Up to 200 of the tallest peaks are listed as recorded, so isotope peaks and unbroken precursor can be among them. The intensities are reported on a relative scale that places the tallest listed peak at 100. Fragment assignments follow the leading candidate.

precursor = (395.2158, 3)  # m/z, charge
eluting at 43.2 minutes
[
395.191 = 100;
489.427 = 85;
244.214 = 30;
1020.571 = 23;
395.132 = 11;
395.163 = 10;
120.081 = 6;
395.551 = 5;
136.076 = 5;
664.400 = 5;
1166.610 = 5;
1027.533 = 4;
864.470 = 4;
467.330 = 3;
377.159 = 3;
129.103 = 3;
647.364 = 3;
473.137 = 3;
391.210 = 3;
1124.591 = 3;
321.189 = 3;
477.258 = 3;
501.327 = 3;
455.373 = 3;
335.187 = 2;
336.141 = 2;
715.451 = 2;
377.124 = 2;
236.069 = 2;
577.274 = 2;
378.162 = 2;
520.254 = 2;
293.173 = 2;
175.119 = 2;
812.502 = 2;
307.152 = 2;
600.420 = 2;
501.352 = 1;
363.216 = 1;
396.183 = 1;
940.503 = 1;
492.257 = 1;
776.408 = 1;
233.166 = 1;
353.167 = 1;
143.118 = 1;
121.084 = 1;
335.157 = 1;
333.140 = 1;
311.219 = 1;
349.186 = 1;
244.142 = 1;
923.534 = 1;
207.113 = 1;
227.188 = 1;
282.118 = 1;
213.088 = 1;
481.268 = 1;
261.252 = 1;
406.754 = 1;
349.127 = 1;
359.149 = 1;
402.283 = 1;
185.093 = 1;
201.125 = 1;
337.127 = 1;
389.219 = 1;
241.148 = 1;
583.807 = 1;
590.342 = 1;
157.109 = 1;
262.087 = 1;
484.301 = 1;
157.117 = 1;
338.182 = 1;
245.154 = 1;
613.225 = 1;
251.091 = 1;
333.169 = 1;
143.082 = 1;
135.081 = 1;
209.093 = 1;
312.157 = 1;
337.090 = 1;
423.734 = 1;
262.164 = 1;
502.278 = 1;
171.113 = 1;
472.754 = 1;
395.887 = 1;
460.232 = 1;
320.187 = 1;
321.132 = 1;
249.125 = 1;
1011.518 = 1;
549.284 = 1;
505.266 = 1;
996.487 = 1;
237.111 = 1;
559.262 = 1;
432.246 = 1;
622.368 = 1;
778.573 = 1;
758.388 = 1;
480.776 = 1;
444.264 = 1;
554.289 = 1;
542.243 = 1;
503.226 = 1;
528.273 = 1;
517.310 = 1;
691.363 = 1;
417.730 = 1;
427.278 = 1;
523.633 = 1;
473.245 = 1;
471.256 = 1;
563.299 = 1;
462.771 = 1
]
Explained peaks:
338.182: y2
664.400: y5
940.503: y7
1027.533: y8
244.142: b2
391.210: b3
520.254: b4
577.274: b5
423.734: b7^2
477.258: y3-17
590.342: y4-17
647.364: y5-17
776.408: y6-17
505.266: y8-18^2
503.226: b4-17
559.262: b5-18
363.216: a3
492.257: a4
389.219: precursor-18^3
120.081: immonium F
136.076: immonium Y
121.084: immonium F M+1
Leading candidate: RSFEGIRRY
Reliability: 0.99
Elemental formula: C52H82N18O14; Calculated mass: 1182.6258 Da; Mass error: -0.2 ppm; Intensity explained: 11%; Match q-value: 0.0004; Source protein: T-cell surface glycoprotein CD1a (CD1A, P06126); Order not fixed by the main ion series: I6-R7, R8-Y9

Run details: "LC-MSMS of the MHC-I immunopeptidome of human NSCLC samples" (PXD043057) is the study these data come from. The sample was obtained from Homo sapiens. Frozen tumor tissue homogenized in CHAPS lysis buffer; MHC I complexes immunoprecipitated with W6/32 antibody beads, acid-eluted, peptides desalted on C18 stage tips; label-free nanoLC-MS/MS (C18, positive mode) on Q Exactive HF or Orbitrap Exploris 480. Sample preparation did not include digestion with a protease.